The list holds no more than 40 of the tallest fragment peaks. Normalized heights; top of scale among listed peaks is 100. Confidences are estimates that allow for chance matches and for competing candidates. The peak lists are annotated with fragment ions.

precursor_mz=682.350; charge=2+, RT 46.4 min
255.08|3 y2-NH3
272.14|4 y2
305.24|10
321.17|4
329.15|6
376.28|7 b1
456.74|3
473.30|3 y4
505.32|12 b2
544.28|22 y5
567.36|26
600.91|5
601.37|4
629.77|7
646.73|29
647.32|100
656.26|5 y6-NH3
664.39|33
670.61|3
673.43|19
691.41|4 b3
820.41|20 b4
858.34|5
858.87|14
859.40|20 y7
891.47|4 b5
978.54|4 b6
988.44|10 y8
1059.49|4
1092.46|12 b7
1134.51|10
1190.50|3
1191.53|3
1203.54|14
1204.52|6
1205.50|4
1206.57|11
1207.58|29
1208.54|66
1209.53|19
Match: (tmtpro)-AEWEASNPR (high)
Bonds covered: 7 of 8
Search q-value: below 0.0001
Source protein: Radical SAM domain protein (KY5_6968c, A0A291QKE9)
Protein positions: 346-354

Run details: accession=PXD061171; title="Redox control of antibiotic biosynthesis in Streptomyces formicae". Origin (species): Streptomyces formicae. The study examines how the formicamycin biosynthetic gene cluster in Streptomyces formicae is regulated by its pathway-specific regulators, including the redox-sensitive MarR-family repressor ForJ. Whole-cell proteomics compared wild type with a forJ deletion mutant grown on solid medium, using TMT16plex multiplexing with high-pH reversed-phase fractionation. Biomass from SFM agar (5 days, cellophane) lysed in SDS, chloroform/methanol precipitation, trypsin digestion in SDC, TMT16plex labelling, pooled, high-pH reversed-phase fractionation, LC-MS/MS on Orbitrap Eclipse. Recorded for this sample: material: whole-cell biomass; medium: SFM agar; time: 5 days growth. The protease here was trypsin. Instrument: Orbitrap Eclipse (fragmentation by CID). Fragment tolerance: 0.5 m/z.